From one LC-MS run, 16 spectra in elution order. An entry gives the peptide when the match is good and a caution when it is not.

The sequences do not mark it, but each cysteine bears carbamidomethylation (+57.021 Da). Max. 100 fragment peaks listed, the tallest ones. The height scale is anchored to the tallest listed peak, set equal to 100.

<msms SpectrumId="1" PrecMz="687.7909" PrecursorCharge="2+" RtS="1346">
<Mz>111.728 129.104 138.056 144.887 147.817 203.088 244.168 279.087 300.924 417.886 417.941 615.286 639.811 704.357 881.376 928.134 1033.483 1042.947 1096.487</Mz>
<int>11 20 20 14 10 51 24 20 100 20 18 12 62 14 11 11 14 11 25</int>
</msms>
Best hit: no confident match
Precursor neutral mass: 1373.567 Da

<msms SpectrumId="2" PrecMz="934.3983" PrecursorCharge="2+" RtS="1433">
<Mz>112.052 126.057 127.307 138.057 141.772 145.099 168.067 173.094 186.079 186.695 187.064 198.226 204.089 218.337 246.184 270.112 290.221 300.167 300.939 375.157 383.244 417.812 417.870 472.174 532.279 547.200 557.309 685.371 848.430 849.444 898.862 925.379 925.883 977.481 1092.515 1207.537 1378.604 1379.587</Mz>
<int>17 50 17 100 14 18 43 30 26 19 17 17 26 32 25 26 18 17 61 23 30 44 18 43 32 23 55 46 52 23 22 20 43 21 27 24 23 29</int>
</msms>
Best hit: unassigned
Precursor neutral mass: 1866.782 Da

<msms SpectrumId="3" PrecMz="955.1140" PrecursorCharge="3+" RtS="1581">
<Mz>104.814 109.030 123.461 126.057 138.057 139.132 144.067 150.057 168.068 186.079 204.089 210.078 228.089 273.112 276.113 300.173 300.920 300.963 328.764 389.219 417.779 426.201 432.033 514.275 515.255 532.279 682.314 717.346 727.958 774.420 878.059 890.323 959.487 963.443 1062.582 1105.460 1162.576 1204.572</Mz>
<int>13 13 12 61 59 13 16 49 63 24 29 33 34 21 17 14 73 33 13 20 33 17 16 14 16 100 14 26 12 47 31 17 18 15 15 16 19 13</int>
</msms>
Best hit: no confident match
Precursor neutral mass: 2862.320 Da

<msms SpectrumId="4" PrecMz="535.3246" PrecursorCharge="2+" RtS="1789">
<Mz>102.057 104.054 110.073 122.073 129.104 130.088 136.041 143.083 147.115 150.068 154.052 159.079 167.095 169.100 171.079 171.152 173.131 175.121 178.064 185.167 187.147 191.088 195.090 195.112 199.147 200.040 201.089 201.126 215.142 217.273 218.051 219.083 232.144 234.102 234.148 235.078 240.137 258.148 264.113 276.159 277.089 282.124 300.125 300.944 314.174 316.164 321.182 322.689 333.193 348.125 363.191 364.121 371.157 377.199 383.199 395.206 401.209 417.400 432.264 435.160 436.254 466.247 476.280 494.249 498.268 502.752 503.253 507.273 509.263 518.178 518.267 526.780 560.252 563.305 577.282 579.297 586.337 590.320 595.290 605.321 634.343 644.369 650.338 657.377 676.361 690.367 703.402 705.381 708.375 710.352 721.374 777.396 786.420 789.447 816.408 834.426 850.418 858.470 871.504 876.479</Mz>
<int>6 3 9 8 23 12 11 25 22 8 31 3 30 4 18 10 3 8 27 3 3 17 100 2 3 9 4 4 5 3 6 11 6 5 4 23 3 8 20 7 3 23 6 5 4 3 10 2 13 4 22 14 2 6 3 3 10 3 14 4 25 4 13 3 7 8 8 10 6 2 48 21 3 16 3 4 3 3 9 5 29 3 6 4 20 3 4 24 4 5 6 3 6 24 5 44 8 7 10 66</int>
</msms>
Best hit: VVPAIGEEKK
How sure: 30%
Precursor neutral mass: 1068.635 Da
Identified fragments: 102.057 -> Imm-E; 129.104 -> y1-H2O; 130.088 -> y1-NH3; 147.115 -> y1; 171.152 -> a2; 199.147 -> b2; 436.254 -> y8++; 590.320 -> y5; 703.402 -> y6; 871.504 -> y8
Further peaks fit a co-eluting peptide: GHSIAEISEK, 2+, precursor 535.79. Ions: 195.090 -> b2; 276.159 -> y2; 282.124 -> b3; 363.191 -> y3; 395.206 -> b4; 466.247 -> b5; 476.280 -> y4; 595.290 -> b6; 605.321 -> y5; 676.361 -> y6; 708.375 -> b7; 789.447 -> y7; 876.479 -> y8

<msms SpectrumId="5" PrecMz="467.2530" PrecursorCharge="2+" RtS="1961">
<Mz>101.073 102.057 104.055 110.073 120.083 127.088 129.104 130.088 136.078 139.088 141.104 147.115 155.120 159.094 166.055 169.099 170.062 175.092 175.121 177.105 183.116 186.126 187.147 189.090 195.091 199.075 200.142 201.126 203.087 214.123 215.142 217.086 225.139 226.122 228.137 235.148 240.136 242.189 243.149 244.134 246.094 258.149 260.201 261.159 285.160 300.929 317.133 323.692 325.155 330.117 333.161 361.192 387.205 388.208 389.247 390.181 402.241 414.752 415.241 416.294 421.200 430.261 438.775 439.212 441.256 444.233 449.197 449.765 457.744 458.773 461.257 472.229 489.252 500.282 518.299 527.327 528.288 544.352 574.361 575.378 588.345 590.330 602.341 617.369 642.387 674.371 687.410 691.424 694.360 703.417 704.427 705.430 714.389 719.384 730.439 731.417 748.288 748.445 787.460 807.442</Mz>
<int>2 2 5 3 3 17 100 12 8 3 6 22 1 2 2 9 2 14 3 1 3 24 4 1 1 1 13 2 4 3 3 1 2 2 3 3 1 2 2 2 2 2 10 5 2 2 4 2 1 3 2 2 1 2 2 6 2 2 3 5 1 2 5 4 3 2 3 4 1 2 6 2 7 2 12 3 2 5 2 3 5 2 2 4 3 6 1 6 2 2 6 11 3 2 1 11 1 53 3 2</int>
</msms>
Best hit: AMNVGSINK
How sure: 80%
Precursor neutral mass: 932.491 Da
Identified fragments: 104.055 -> Imm-M; 129.104 -> y1-H2O; 130.088 -> y1-NH3; 147.115 -> y1; 175.092 -> a2; 203.087 -> b2; 244.134 -> y2-NH3; 261.159 -> y2; 317.133 -> b3; 518.299 -> y5; 617.369 -> y6; 714.389 -> y7-NH3; 731.417 -> y7
Further peaks fit a co-eluting peptide: GKGFQGVIK, 2+, precursor 467.29. Ions: 186.126 -> b2; 243.149 -> b3; 260.201 -> y2; 416.294 -> y4; 544.352 -> y5; 674.371 -> b7; 691.424 -> y6; 748.445 -> y7; 787.460 -> b8

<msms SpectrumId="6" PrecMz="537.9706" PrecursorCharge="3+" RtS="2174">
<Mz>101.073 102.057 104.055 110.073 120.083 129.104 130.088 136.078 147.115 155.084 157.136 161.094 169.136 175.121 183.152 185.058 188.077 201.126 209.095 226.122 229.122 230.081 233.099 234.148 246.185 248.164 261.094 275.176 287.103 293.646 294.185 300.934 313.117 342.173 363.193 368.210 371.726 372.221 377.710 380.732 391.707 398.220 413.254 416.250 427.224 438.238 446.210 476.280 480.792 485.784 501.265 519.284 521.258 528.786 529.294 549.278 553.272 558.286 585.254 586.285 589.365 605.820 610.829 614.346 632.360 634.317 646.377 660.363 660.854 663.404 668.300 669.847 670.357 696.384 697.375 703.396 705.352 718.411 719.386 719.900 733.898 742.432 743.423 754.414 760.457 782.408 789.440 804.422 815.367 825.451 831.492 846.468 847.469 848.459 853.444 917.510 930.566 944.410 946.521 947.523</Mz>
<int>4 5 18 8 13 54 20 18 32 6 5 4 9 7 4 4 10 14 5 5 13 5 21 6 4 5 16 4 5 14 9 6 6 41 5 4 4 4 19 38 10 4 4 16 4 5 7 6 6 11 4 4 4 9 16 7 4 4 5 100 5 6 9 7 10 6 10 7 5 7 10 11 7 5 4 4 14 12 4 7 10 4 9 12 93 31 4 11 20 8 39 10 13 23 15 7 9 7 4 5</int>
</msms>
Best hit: unidentified
Precursor neutral mass: 1610.890 Da

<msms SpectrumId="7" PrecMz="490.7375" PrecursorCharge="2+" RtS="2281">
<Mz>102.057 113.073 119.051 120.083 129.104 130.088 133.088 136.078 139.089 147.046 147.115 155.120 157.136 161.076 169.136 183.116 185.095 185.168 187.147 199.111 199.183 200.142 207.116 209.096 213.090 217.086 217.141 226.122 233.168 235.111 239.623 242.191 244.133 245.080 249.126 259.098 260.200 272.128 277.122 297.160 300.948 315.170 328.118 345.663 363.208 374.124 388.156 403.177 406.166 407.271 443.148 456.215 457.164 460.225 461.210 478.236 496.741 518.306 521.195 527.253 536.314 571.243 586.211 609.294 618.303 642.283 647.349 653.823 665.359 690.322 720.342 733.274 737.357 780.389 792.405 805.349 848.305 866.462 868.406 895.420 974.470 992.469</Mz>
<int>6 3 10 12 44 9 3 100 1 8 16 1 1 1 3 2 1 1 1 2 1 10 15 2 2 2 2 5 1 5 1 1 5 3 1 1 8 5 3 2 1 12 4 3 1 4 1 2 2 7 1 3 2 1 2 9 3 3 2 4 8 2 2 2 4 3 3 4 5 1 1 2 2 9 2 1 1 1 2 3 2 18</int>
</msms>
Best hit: no peptide assigned
Precursor neutral mass: 979.460 Da

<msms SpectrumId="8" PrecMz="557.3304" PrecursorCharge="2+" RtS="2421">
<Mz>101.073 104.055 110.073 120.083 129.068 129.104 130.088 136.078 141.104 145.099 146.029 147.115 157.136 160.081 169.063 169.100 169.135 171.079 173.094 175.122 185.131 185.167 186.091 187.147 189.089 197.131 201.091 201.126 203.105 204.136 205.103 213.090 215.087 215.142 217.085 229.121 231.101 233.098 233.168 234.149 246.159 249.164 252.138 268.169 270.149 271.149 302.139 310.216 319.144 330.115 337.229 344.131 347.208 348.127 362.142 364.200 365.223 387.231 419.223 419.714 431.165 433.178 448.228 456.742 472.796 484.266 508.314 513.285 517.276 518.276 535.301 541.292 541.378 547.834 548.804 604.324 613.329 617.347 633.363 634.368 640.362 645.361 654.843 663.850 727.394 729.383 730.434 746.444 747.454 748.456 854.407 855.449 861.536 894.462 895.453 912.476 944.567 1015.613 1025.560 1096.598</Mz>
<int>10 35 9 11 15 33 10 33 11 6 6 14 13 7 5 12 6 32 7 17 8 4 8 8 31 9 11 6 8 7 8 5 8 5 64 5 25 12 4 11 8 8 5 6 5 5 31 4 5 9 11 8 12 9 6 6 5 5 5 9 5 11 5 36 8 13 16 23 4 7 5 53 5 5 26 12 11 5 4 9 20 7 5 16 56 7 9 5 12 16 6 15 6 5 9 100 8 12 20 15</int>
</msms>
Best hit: unknown
Precursor neutral mass: 1112.646 Da

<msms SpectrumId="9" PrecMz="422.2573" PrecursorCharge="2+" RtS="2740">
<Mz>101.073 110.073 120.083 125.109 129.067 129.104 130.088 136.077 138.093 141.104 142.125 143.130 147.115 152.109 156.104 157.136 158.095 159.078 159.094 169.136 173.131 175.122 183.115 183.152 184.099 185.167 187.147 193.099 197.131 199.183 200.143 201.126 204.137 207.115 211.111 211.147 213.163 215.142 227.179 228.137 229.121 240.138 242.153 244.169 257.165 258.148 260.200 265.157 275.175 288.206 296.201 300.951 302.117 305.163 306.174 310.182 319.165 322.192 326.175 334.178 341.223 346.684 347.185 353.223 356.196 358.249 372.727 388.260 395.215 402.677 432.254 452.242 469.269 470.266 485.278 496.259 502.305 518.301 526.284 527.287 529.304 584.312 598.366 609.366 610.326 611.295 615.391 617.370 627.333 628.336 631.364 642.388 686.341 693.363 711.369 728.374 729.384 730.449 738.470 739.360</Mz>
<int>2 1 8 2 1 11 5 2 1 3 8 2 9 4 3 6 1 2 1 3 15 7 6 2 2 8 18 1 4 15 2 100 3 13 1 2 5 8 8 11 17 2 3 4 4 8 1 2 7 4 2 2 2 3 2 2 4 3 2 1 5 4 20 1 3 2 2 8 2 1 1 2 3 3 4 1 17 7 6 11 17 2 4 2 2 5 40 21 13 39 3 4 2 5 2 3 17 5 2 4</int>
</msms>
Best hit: DLLNLQK
How sure: 90%
Chemical formula: C37H66N10O12
Matched intensity: 36%
Protein's organism: Carnobacterium maltaromaticum
Precursor neutral mass: 842.500 Da
Identified fragments: 101.073 -> Imm-Q; 129.104 -> y1-H2O; 130.088 -> y1-NH3; 147.115 -> y1; 201.126 -> a2; 211.111 -> b2-H2O; 229.121 -> b2; 257.165 -> y2-H2O; 258.148 -> y2-NH3; 275.175 -> y2; 341.223 -> int(LLN); 356.196 -> int(NLQ); 388.260 -> y3; 485.278 -> y4-NH3; 502.305 -> y4; 598.366 -> y5-NH3; 615.391 -> y5

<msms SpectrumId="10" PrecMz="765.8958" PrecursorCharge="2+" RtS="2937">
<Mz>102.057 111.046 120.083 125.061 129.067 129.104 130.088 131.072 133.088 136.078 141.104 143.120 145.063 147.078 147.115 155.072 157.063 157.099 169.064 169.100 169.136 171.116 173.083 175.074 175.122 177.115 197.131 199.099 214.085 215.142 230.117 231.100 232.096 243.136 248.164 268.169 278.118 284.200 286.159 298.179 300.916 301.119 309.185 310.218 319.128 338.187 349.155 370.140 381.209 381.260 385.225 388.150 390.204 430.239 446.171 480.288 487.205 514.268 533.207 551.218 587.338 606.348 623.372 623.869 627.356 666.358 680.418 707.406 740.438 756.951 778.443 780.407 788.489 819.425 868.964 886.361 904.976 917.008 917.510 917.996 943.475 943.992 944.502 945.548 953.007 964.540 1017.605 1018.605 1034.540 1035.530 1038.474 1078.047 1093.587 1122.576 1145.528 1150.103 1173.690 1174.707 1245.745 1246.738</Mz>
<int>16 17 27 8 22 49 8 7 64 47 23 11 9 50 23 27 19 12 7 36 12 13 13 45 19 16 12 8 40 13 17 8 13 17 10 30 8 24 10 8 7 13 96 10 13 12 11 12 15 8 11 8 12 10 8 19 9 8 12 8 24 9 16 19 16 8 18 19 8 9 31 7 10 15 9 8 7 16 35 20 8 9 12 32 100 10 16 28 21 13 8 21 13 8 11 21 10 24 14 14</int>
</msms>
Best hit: no peptide assigned
Precursor neutral mass: 1529.777 Da

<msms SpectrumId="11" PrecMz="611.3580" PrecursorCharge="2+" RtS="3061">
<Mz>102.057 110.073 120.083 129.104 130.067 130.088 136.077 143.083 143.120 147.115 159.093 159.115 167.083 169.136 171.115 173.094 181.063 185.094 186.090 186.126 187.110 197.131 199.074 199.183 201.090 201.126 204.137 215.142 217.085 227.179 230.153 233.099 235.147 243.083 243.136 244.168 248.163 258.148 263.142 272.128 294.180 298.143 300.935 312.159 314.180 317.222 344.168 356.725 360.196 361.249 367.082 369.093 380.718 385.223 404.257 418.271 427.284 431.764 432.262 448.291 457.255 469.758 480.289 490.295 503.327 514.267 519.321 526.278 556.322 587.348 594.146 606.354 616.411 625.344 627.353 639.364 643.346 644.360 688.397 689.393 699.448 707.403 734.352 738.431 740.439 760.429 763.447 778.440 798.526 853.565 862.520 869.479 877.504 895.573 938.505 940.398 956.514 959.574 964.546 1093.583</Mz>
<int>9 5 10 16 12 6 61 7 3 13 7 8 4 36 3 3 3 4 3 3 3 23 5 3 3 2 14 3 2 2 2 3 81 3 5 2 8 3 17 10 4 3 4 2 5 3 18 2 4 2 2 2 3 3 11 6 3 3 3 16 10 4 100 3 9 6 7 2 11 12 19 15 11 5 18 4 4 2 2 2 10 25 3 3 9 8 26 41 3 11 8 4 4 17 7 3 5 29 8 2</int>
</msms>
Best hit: YVPVM(+15.99)IVSIGK
How sure: 99%
Chemical formula: C57H96N12O15S
Matched intensity: 58%
Protein's organism: Carnobacterium maltaromaticum
Precursor neutral mass: 1220.701 Da
Identified fragments: 129.104 -> y1-H2O; 130.088 -> y1-NH3; 136.077 -> Imm-Y; 143.120 -> int(IG-CO); 147.115 -> y1; 169.136 -> int(VP-CO); 171.115 -> int(IG); 186.126 -> y2-H2O; 187.110 -> y2-NH3; 197.131 -> int(VP); 201.126 -> int(SI); 204.137 -> y2; 235.147 -> a2; 258.148 -> int(SIG); 263.142 -> b2; 317.222 -> y3; 344.168 -> int(PVM(+15.99)); 360.196 -> b3; 404.257 -> y4; 431.764 -> y8++; 432.262 -> y8++ M+1; 448.291 -> y9-CH4SO++; 457.255 -> int(PVM(+15.99)I); 480.289 -> y9++; 503.327 -> y5; 556.322 -> int(PVM(+15.99)IV); 616.411 -> y6; 699.448 -> y7-CH4SO; 763.447 -> y7; 862.520 -> y8; 895.573 -> y9-CH4SO; 959.574 -> y9
Further peaks fit a co-eluting peptide: ANKAELIESVATSTGLTK, 3+, precursor 611.68. Ions: 186.090 -> b2; 248.163 -> y2; 361.249 -> y3; 385.223 -> b4; 418.271 -> y4; 514.267 -> b5; 519.321 -> y5; 606.354 -> y6; 627.353 -> b6; 707.403 -> y7; 740.439 -> b7; 778.440 -> y8; 869.479 -> b8; 956.514 -> b9; 964.546 -> y10; 1093.583 -> y11

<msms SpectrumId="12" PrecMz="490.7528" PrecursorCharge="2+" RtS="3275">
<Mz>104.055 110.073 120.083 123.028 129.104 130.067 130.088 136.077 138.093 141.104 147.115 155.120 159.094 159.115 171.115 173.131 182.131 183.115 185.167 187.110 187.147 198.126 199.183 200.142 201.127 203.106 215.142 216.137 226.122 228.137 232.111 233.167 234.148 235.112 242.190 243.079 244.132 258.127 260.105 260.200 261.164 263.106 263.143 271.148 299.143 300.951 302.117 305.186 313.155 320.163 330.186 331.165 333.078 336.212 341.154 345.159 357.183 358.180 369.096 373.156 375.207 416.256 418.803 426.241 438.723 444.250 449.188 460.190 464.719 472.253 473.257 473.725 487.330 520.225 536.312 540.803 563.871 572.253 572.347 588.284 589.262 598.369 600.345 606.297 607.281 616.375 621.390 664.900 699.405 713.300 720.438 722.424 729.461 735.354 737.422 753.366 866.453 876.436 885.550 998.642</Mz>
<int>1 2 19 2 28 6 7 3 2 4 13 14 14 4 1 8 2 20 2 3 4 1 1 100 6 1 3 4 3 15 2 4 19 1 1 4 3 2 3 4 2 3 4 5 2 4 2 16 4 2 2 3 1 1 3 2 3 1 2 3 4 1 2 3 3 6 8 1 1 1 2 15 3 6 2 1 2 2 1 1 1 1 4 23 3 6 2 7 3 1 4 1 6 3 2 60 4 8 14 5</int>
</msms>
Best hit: NLFDWASK
How sure: 90%
Chemical formula: C46H65N11O13
Matched intensity: 59%
Protein's organism: Carnobacterium maltaromaticum
Precursor neutral mass: 979.491 Da
Identified fragments: 120.083 -> Imm-F; 129.104 -> y1-H2O; 130.088 -> y1-NH3; 147.115 -> y1; 159.094 -> Imm-W; 200.142 -> a2; 216.137 -> y2-H2O; 228.137 -> b2; 233.167 -> int(LF-CO); 234.148 -> y2; 235.112 -> int(FD-CO); 258.127 -> int(WA); 261.164 -> int(LF); 263.106 -> int(FD); 302.117 -> int(DW); 305.186 -> y3; 345.159 -> int(WAS); 358.180 -> b3-NH3; 373.156 -> int(DWA); 375.207 -> b3; 449.188 -> int(FDW); 460.190 -> int(DWAS); 473.257 -> y4-H2O; 520.225 -> int(FDWA); 588.284 -> y5-H2O; 606.297 -> y5; 735.354 -> y6-H2O; 753.366 -> y6; 866.453 -> y7

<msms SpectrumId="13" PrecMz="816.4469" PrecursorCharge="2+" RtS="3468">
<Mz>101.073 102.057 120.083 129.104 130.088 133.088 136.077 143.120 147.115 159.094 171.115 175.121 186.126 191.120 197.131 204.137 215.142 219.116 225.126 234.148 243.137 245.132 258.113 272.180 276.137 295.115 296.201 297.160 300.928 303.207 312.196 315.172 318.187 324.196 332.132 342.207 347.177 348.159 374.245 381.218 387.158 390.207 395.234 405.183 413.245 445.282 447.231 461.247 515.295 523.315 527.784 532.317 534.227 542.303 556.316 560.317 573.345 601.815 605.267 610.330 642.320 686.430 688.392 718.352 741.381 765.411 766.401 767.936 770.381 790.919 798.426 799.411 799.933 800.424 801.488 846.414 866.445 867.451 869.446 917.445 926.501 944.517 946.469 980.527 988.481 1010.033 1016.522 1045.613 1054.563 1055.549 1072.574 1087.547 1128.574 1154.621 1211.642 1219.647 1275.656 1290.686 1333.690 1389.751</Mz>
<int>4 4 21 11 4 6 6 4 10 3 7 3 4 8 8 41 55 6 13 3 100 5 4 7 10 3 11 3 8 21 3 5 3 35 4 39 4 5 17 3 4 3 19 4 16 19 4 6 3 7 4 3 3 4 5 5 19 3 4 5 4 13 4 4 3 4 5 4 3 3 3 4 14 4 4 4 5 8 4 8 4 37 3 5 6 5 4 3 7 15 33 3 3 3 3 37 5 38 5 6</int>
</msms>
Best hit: ELVAFQEEIQAAVGK
How sure: 99%
Chemical formula: C73H118N18O24
Matched intensity: 75%
Protein's organism: Carnobacterium maltaromaticum
Precursor neutral mass: 1630.879 Da
Identified fragments: 101.073 -> Imm-Q; 102.057 -> a1; 120.083 -> Imm-F; 129.104 -> y1-H2O; 130.088 -> y1-NH3; 143.120 -> int(VA-CO); 147.115 -> y1; 171.115 -> int(VA); 186.126 -> y2-H2O; 191.120 -> int(AF-CO); 204.137 -> y2; 215.142 -> a2; 219.116 -> int(AF); 225.126 -> b2-H2O; 243.137 -> b2; 258.113 -> int(QE); 276.137 -> int(FQ); 303.207 -> y3; 318.187 -> int(VAF); 324.196 -> b3-H2O; 342.207 -> b3; 347.177 -> int(AFQ); 374.245 -> y4; 387.158 -> int(QEE); 395.234 -> b4-H2O; 405.183 -> int(FQE); 413.245 -> b4; 445.282 -> y5; 527.784 -> y10-H2O++; 532.317 -> a5; 534.227 -> int(FQEE); 542.303 -> b5-H2O; 556.316 -> y6-NH3; 560.317 -> b5; 573.345 -> y6; 601.815 -> y11-NH3++; 610.330 -> y11++; 686.430 -> y7; 799.411 -> b7-H2O; 926.501 -> y9-H2O; 944.517 -> y9; 946.469 -> b8; 1054.563 -> y10-H2O; 1055.549 -> y10-NH3; 1072.574 -> y10; 1219.647 -> y11; 1290.686 -> y12; 1389.751 -> y13

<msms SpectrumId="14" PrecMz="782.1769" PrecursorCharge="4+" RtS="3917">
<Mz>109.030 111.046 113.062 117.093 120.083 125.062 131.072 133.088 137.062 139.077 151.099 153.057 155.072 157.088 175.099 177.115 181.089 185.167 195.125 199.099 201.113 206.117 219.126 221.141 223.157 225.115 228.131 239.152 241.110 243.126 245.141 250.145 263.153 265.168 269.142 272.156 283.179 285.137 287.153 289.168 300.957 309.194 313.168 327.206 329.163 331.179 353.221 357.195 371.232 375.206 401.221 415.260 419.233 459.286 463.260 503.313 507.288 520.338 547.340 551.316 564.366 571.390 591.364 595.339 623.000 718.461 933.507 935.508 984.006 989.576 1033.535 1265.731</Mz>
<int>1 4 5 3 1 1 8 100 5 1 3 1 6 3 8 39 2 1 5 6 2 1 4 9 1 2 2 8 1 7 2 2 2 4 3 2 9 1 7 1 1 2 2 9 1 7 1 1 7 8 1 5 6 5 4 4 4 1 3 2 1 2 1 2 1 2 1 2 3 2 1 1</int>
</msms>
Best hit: GLTLAEVWEQHREVFGNVAGDVFPLLTK
How sure: 60%
Precursor neutral mass: 3124.678 Da
Identified fragments: 120.083 -> Imm-F; 571.390 -> y5; 718.461 -> y6; 984.006 -> b17++; 989.576 -> y9; 1033.535 -> b18++

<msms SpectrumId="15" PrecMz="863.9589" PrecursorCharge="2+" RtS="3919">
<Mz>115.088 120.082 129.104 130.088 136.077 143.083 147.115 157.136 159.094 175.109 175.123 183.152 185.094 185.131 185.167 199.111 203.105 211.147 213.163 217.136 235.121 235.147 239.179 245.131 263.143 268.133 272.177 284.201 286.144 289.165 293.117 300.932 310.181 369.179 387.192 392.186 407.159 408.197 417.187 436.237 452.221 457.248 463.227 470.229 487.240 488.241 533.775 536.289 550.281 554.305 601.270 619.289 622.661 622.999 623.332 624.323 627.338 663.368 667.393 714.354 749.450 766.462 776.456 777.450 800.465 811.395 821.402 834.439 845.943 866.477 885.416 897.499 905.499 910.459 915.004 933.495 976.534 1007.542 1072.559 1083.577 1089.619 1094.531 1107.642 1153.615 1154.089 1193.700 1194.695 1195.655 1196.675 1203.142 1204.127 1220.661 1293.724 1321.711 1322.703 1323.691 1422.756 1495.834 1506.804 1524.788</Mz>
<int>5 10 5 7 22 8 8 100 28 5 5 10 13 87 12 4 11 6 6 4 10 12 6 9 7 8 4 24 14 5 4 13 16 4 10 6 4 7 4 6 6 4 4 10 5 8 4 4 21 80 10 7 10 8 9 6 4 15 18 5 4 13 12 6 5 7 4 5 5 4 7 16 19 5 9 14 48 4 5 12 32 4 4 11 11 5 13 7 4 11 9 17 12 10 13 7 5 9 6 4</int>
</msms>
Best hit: no peptide assigned
Precursor neutral mass: 1725.903 Da

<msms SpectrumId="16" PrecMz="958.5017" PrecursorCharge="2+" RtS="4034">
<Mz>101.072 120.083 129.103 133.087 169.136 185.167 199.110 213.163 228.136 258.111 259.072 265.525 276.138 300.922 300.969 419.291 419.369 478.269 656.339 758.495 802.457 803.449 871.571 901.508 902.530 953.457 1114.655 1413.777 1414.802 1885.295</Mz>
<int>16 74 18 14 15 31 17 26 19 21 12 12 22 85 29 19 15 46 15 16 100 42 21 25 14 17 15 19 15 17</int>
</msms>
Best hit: unassigned
Precursor neutral mass: 1914.989 Da

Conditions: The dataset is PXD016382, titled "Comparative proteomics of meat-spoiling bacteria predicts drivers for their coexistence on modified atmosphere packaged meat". Enzyme: trypsin. Spectra from Q Exactive HF-X, fragmentation method HCD.